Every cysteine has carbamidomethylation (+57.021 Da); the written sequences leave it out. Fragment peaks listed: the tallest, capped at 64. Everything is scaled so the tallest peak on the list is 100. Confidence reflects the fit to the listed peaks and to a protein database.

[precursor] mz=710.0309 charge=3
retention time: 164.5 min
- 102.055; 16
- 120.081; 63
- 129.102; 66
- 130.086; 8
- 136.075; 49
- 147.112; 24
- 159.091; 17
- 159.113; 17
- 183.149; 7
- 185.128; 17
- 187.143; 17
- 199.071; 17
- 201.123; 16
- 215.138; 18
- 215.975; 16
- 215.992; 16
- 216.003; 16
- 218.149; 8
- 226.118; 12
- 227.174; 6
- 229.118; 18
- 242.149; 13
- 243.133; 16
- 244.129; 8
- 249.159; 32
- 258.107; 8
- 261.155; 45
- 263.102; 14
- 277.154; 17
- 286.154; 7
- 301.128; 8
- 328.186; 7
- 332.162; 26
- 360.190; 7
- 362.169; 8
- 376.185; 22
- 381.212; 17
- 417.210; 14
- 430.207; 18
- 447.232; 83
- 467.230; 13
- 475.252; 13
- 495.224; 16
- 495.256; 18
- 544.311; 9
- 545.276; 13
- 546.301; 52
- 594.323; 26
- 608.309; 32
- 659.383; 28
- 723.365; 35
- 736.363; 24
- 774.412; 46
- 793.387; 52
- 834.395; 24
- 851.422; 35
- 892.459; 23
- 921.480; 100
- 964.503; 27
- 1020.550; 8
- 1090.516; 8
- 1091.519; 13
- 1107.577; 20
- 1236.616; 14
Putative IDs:
1. LAM[+15.9949]YLQGVESVFDIVWNK (very high)
Chemical formula: C99H150N22O28S; Precursor mass error: -0.1 ppm; Matched intensity: 72%; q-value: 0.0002; Neutral mass: 2127.071 Da
Fragment ions: 102.055 [E immonium], 120.081 [F immonium], 129.102 [y1-H2O], 130.086 [y1-NH3], 136.075 [Y immonium], 147.112 [y1], 159.091 [W immonium], 185.128 [b2], 201.123 [int VE-CO], 229.118 [int VE], 242.149 [int LQ], 244.129 [y2-NH3], 249.159 [int YL-CO], 261.155 [y2], 263.102 [int FD], 277.154 [int YL], 286.154 [int VW], 301.128 [int WN], 328.186 [int DIV], 332.162 [b3], 362.169 [int VFD], 376.185 [int FDI], 430.207 [y3-NH3], 447.232 [y3], 467.230 [a4], 475.252 [int VFDI], 495.224 [b4], 544.311 [b5-CH4SO], 546.301 [y4], 608.309 [b5], 659.383 [y5], 736.363 [b6], 774.412 [y6], 793.387 [b7], 892.459 [b8], 921.480 [y7], 1020.550 [y8], 1090.516 [b10-H2O], 1107.577 [y9], 1236.616 [y10]

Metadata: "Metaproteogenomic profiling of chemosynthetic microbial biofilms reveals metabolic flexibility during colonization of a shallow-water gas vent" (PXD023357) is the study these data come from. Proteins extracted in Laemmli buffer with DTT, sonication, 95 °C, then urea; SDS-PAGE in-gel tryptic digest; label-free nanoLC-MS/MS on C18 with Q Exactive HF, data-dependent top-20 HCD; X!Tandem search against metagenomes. The peptides come from proteins digested with trypsin.